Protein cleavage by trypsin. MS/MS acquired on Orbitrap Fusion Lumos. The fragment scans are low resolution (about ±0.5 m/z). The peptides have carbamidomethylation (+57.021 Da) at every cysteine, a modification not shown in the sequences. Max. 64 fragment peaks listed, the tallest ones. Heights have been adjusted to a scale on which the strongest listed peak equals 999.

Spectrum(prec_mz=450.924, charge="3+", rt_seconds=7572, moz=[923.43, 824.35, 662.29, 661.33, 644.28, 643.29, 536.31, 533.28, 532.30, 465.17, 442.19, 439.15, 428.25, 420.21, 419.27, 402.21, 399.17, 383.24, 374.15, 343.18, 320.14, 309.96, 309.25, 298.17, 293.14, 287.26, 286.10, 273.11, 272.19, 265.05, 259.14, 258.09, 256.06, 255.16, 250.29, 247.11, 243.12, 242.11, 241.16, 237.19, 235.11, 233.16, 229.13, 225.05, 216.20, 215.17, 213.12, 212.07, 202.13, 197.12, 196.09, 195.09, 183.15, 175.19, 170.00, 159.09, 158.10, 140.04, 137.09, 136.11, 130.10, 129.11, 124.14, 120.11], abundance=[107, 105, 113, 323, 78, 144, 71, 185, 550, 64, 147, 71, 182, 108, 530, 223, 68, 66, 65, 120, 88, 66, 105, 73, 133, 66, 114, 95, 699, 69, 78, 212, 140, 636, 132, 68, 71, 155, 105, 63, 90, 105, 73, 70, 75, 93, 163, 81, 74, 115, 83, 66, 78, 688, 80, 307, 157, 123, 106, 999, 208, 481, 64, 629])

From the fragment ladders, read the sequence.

The precursor at m/z 450.924, charge 3+, has a neutral mass of 1349.750 Da.

y series read C-terminus first; origin at water plus a proton (19.018):
y1 175.19: +156.17 = R
y2 272.19: +97.00 = P
y3 419.27: +147.08 = F
y4 532.30: +113.03 = L/I
y5 661.33: +129.03 = E
y6 824.35: +163.02 = Y
y7 923.43: +99.08 = V
The gap from the last y ion to the whole peptide (MH+) is 427.33, which corresponds to unidentified residues

We read the b series from the N-terminus, starting from a proton (1.007):
b2 242.11: +241.10 = a mass that would fit K/Q + L/I
b3 428.25: +186.14 = W

So far the sequence reads (241.10 Da)WVYELFPR, with masses in place of the unread parts. Each L may be isoleucine.

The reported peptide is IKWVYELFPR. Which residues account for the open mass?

IK weighs 241.179, for the gap of 241.10.
The whole peptide comes to 1349.750 Da, against 1349.750 measured.

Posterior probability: 99%
Interpreted peaks: {"175.19": "y1+", "272.19": "y2+", "419.27": "y3+", "532.30": "y4+", "661.33": "y5+", "824.35": "y6+", "923.43": "y7+", "242.11": "b2+", "428.25": "b3+", "158.10": "y1-NH3+", "402.21": "y3-NH3+", "255.16": "y2-NH3+ or b4-H2O++", "120.11": "immonium F", "136.11": "immonium Y", "159.09": "immonium W", "420.21": "y3+ M+1", "533.28": "y4+ M+1", "662.29": "y5+ M+1"}